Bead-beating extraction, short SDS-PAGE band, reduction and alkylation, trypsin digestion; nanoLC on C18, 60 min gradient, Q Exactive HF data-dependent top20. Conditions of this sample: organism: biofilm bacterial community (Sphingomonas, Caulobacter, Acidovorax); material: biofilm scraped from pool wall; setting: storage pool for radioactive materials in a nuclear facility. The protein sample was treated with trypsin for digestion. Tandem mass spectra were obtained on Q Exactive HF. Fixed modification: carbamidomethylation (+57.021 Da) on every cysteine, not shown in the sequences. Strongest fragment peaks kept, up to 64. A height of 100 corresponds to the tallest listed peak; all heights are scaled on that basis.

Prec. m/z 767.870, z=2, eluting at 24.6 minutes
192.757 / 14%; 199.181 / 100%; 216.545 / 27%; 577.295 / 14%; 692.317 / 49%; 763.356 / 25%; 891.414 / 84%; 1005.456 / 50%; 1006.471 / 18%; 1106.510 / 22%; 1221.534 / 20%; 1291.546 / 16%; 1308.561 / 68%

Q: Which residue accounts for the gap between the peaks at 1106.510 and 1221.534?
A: The gap is 115.024, which matches aspartate (D), residue mass 115.027.

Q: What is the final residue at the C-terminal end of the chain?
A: That is arginine (R).

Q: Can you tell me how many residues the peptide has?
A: The peptide is 15 residues long.

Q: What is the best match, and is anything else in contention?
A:
  LLSDTNGAADEATTR (99%)

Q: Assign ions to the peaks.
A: {"y5": 577.295, "y6 +D": 692.317, "y7 +A": 763.356, "y9 +GA": 891.414, "y10 +N": 1005.456, "y11 +T": 1106.510, "y12 +D": 1221.534, "y13 +S": 1308.561, "y13-NH3": 1291.546, "a2": 199.181}

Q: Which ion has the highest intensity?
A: The signal at m/z 199.181 corresponds to a2, namely the first 2 residues (LL), charge 1+, minus CO.